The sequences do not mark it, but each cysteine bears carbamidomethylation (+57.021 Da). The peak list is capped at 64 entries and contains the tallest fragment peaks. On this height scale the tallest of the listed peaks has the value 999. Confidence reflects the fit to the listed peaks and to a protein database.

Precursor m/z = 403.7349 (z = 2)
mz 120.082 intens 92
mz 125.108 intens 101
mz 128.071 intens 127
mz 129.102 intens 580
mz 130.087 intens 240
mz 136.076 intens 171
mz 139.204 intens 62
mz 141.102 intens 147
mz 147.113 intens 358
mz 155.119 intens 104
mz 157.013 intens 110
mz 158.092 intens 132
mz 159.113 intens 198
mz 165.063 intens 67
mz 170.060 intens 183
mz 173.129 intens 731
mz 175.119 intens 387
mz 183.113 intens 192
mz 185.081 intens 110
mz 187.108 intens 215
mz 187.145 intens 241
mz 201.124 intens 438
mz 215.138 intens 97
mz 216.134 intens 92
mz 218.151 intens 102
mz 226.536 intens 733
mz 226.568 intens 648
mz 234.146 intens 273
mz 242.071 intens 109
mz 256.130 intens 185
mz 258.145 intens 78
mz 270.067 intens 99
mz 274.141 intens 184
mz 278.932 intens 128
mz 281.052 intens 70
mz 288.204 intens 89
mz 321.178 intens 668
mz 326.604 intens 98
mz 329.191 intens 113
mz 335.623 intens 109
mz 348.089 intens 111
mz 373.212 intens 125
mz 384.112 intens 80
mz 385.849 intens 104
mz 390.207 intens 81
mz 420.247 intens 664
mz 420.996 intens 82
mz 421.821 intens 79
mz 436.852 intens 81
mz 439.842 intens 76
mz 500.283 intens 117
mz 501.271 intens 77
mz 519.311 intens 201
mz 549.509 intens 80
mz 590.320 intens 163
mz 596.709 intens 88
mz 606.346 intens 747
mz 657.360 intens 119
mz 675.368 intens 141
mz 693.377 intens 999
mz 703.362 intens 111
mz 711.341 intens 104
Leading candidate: LSSVVSSK
Assignment confidence: secure, 99%
Next best: nothing close
Mods: none
Monoisotopic mass: 805.4545 Da
Precursor error: +0.9 ppm
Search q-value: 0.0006
Residues whose order the peaks leave open: none
Peak annotations:
129.10 y1-H2O
130.09 y1-NH3
147.11 y1
159.11 int(SV-CO)
173.13 a2
183.11 b2-H2O
187.11 int(SV)
201.12 b2
216.13 y2-H2O
234.15 y2
256.13 int(SSV-H2O)
274.14 int(SSV)
321.18 y3
373.21 int(SSVV)
420.25 y4
519.31 y5
606.35 y6
675.37 y7-H2O
693.38 y7

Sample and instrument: organism=Fomitopsis pinicola. The proteins had been digested by trypsin. Instrument used: Orbitrap Exploris 480.